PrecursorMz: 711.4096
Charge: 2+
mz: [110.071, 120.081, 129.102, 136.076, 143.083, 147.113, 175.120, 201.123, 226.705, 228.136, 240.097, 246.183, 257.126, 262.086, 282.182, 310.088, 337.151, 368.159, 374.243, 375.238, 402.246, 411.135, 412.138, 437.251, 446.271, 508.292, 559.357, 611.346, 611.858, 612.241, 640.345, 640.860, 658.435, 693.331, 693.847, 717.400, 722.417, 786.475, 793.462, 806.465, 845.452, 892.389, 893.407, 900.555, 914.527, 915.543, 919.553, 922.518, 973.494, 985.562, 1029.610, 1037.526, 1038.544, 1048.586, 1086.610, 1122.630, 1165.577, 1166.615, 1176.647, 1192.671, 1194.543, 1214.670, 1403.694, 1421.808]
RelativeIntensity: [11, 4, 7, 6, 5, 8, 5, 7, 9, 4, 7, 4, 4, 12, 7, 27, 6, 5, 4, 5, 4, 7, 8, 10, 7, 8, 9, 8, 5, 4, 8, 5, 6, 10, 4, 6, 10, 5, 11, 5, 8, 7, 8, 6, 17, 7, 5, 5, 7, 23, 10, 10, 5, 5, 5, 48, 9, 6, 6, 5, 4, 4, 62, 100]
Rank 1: SLVHAGALGIEQVK (prob. 99%)
Calculated mass: 1420.8038 Da
Mass error: +0.6 ppm
Share of listed intensity explained: 44%
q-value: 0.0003
Measured neutral mass: 1420.805 Da
Termini: one end was not made by the enzyme
Order taken from the database: S1-L2, G6-A7, L8-G9
Identified fragments: 110.071 Imm-H | 129.102 y1-H2O | 147.113 y1 | 201.123 b2 | 246.183 y2 | 282.182 b3-H2O | 374.243 y3 | 437.251 b4 | 508.292 b5 | 611.346 y12 2+ | 786.475 y7 | 806.465 b9 | 914.527 y9 | 919.553 b10 | 985.562 y10 | 1048.586 b11 | 1122.630 y11 | 1176.647 b12 | 1421.808 p

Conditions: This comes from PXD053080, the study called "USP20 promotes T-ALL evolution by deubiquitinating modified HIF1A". Sample: Homo sapiens. Experimental condition: material: cell lysate immunoprecipitate; genotype: USP20-Flag overexpression; treatment: anti-Flag (USP20-Flag) pull-down. The digest was prepared with trypsin. Instrument of acquisition: Orbitrap Exploris 480. The peak lists were processed by MaxQuant, which moves fragments of known charge to their 1+ m/z.